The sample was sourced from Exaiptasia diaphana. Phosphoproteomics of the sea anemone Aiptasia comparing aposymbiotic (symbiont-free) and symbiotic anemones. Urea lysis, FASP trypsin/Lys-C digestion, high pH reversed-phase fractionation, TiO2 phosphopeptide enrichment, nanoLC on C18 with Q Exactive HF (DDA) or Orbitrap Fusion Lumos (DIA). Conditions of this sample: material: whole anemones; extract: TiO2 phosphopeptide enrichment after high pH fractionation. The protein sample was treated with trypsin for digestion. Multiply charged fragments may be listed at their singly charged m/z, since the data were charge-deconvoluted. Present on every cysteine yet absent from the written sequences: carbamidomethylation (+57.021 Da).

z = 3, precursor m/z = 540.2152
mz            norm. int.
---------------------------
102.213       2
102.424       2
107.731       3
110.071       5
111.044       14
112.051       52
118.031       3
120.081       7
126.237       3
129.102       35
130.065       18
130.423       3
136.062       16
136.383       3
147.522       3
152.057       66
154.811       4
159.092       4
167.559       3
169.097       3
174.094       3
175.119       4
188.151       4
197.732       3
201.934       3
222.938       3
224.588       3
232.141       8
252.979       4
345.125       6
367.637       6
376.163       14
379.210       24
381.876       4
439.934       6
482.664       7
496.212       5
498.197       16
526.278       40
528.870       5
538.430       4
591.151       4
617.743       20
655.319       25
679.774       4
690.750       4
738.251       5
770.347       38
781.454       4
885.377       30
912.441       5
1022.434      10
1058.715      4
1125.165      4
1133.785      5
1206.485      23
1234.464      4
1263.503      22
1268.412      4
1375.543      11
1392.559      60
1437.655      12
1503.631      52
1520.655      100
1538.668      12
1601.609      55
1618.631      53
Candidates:
  KWS[Phospho]DHDDEFFGR, probability 0.99
Mods: phosphorylation on S3 | Explained intensity: 38% | Protein: SCP domain-containing protein (A0A913YQE2) | Residues: 1039-1050 | Taxon: Exaiptasia diaphana | Measured neutral mass: 1617.624 Da
Peak annotations:
110.071 → imm H
120.081 → imm F
159.092 → imm W
175.119 → y1
232.141 → y2
367.637 → b5^2
376.163 → b6-H3PO4^2
379.210 → y3
482.664 → b7^2
498.197 → b8-H3PO4^2
526.278 → y4
655.319 → y5
770.347 → y6
885.377 → y7
1022.434 → y8
1206.485 → y10-H3PO4
1392.559 → y11-H3PO4
1618.631 → precursor